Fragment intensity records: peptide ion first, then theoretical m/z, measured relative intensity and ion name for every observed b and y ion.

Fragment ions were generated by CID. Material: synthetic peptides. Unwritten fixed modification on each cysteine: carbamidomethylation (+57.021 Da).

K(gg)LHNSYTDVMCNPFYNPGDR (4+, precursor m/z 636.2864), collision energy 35
1172.569:20 <b9>,1079.490:10 <y9>,1049.959:30 <b16^2+>,992.938:40 <b15^2+>,968.404:10 <y16^2+>,
965.448:180 <y8>,958.474:10 <b7>,924.888:10 <y15^2+>,911.406:220 <b14^2+>,868.395:80 <y7>,
857.426:30 <b6>,843.356:50 <y14^2+>,837.872:190 <b13^2+>,792.832:50 <y13^2+>,790.009:240 <b19^3+>,
789.345:999 <b12^2+>,767.333:60 <y19^3+>,751.667:30 <b18^3+>,735.319:50 <y12^2+>,732.324:270 <b11^2+>,
729.639:130 <y18^3+>,721.326:609 <y6>,700.309:170 <b16^3+>,694.363:20 <b5>,685.784:100 <y11^2+>,
662.294:140 <b15^3+>,652.309:310 <b10^2+>,620.264:110 <y10^2+>,607.331:240 <b4>,586.788:480 <b9^2+>,
558.917:280 <b13^3+>,558.263:470 <y5>,540.249:140 <y9^2+>,537.254:90 <b8^2+>,526.566:190 <b12^3+>,
493.288:20 <b3>,488.552:40 <b11^3+>,483.227:390 <y8^2+>,479.741:90 <b7^2+>,444.220:270 <y4>,
435.208:60 <b10^3+>,429.217:120 <b6^2+>,391.528:20 <b9^3+>,361.167:60 <y6^2+>,358.505:20 <b8^3+>,
356.229:30 <b2>,347.167:40 <y3>,279.635:30 <y5^2+>,222.614:40 <y4^2+>

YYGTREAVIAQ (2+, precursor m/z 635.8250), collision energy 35
1124.573:529 <b10>,1107.579:20 <y10>,1053.536:999 <b9>,944.516:190 <y9>,940.452:769 <b8>,
887.495:40 <y8>,841.384:120 <b7>,786.447:90 <y7>,770.347:90 <b6>,641.304:10 <b5>,
630.346:10 <y6>,562.790:290 <b10^2+>,554.293:100 <y10^2+>,527.272:300 <b9^2+>,501.303:70 <y5>,
485.203:40 <b4>,472.762:60 <y9^2+>,470.730:70 <b8^2+>,444.251:60 <y8^2+>,430.266:100 <y4>,
421.196:10 <b7^2+>,393.727:20 <y7^2+>,384.155:30 <b3>,331.198:250 <y3>,327.134:60 <b2>,
218.114:210 <y2>

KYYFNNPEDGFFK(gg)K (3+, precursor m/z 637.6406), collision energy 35
1228.527:30 <b10>,1195.574:10 <y9>,1171.505:50 <b9>,1081.531:90 <y8>,1056.479:70 <b8>,
984.479:50 <y7>,891.910:609 <y13^2+>,882.904:370 <b13^2+>,855.436:799 <y6>,830.383:529 <b6>,
810.378:190 <y12^2+>,761.836:80 <b12^2+>,740.409:619 <y5>,728.846:170 <y11^2+>,716.340:90 <b5>,
688.301:50 <b11^2+>,683.388:170 <y4>,655.312:40 <y10^2+>,614.767:330 <b10^2+>,602.297:220 <b4>,
598.291:120 <y9^2+>,586.256:230 <b9^2+>,541.269:999 <y8^2+>,536.319:490 <y3>,528.743:180 <b8^2+>,
492.743:30 <y7^2+>,464.222:30 <b7^2+>,455.229:190 <b3>,428.222:60 <y6^2+>,415.695:120 <b6^2+>,
389.251:90 <y2>,370.708:40 <y5^2+>,358.674:60 <b5^2+>,342.197:190 <y4^2+>,292.166:40 <b2>,
268.663:20 <y3^2+>,228.118:40 <b3^2+>

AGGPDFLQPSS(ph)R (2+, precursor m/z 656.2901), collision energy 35
1183.514:20 <y10>,1137.461:30 <b11>,914.413:120 <y7>,883.431:20 <b9>,786.378:679 <b8>,
767.345:150 <y6>,620.772:140 <y11^2+>,592.261:160 <y10^2+>,563.750:150 <y9^2+>,545.235:150 <b6>,
526.202:999 <y4>,515.224:20 <y8^2+>,429.149:100 <y3>,398.167:140 <b5>,384.176:20 <y6^2+>,
342.117:20 <y2>